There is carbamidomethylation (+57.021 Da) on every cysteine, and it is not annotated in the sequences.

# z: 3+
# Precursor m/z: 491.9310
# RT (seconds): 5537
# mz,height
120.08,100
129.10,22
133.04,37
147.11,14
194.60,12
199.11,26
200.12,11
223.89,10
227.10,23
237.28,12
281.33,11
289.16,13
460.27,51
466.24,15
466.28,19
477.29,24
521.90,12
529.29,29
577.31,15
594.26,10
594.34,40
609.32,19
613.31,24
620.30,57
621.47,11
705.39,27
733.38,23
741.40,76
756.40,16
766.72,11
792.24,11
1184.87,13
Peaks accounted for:
F immonium 120.08
y(1)-H2O 129.10
C(cam) immonium 133.04
y(1) 147.11
b(1) 200.12
y(4)-NH3(2+) 289.16
b(3) 460.27
y(3) 466.28
y(4)-NH3 577.31
y(4) 594.34
b(4) 620.30
a(5) 705.39
b(5) 733.38
y(5) 741.40
Plausible peptides:
#1 (carb)-RIFCIFQYRK	very likely, 85%
Modified residues: carbamylation on the N-terminus | Formula: C68H104N20O15S | Error: +0.1 ppm | Backbone bonds with an ion: 7 of 9 | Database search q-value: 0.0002

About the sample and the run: The digestion used trypsin. Instrument = Orbitrap Exploris 480; fragmentation = HCD.